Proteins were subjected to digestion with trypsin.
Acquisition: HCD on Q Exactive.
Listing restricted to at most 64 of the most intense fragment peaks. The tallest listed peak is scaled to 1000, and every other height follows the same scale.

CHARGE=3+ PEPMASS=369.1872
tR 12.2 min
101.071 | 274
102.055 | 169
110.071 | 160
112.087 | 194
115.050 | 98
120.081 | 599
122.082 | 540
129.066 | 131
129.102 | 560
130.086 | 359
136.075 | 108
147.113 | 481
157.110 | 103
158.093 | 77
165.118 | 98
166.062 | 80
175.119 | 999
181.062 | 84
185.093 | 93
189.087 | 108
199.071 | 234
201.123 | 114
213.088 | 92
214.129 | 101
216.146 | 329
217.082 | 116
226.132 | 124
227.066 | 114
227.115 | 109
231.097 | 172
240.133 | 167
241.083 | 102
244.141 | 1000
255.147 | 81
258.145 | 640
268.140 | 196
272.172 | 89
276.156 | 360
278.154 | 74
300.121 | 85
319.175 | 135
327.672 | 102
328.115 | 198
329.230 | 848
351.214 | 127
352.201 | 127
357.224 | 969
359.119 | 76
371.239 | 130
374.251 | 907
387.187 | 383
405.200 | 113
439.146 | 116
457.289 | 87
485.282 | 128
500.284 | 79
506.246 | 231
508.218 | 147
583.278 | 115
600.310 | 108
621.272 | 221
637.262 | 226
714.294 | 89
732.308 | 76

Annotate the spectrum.
ion	m/z
y1 +K	147.113
y2 +E	276.156
y3 +E	405.200
y4 +T	506.246
y5 +D	621.272
b2 +RS	244.141
b3 +L	357.224
b4 +Q	485.282
b5 +D	600.310
y1-H2O	129.102
y1-NH3	130.086
y2-H2O	258.145
y3-H2O	387.187
y6-NH3	732.308
b2-H2O	226.132
b2-NH3	227.115
b5-NH3	583.278
a2	216.146
a3	329.230
a4	457.289
DT-CO internal	189.087
DT-H2O internal	199.071
SL internal	201.123
TE-H2O internal	213.088
DT internal	217.082
TE internal	231.097
imm(Q)	101.071
imm(E)	102.055
imm(R-NH3)	112.087

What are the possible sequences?
RSLQDTEEK
Confidence in the match: 0.99

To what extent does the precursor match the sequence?
Error in ppm: -1.2 (calculated m/z 369.1876).

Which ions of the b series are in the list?
b2, b3, b4 and b5.

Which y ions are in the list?
y1, y2, y3, y4 and y5.

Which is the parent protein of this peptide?
Pro-glucagon (GCG, P01275, Homo sapiens), residues 21 to 29.